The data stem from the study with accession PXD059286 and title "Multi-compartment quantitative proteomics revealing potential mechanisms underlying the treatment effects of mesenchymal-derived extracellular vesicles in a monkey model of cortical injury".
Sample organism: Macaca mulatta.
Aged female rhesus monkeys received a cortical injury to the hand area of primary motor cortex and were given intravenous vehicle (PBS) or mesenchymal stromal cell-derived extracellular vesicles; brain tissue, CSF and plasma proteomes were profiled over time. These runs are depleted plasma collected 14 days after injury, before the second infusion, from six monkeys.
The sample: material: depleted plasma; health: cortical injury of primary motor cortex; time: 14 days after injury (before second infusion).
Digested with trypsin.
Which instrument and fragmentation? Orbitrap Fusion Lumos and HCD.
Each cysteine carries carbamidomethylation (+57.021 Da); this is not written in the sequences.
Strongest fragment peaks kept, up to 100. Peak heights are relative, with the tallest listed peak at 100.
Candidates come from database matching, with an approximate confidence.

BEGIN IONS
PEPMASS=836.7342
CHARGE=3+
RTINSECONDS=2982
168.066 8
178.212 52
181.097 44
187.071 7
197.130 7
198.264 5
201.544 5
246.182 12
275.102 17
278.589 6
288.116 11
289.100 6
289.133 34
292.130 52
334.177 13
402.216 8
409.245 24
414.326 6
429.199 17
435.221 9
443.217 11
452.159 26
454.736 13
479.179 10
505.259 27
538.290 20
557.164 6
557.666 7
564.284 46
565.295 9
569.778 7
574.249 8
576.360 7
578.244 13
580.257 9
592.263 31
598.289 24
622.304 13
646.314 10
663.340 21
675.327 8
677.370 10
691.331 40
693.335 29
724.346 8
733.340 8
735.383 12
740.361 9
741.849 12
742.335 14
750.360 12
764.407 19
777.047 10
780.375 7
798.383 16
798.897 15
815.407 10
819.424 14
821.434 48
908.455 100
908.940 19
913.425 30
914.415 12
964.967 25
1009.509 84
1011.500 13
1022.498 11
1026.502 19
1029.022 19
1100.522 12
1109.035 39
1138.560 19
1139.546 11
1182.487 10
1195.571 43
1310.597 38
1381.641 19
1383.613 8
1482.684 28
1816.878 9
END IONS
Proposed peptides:
  YQCKLGYITADGETSGSITCRK (confidence 99%)
Modifications: only the fixed ones
Theoretical neutral mass: 2507.1785 Da
Mass error: +0.9 ppm
Residues whose order the peaks leave open: Y1-Q2, T19-K22
Annotated peaks: {"int AD": 187.071, "b2-NH3": 275.102, "int TAD": 288.116, "int CK": 289.133, "b2": 292.130, "int LGY": 334.177, "y7-H2O^2+": 402.216, "int GYIT": 435.221, "b3": 452.159, "y8^2+": 454.736, "y9^2+": 505.259, "y4": 564.284, "y10^2+": 569.778, "b4": 580.257, "y11^2+": 598.289, "b5-H2O": 675.327, "y5": 677.370, "y13^2+": 691.331, "b5": 693.335, "b6-NH3": 733.340, "y14^2+": 741.849, "b6": 750.360, "y6": 764.407, "y15^2+": 798.383, "y7": 821.434, "y8": 908.455, "b7": 913.425, "y18^2+": 964.967, "y9": 1009.509, "b8": 1026.502, "y19^2+": 1029.022, "y20-NH3^2+": 1100.522, "y20^2+": 1109.035, "y10": 1138.560, "y11": 1195.571, "y12": 1310.597, "y13": 1381.641, "y14": 1482.684}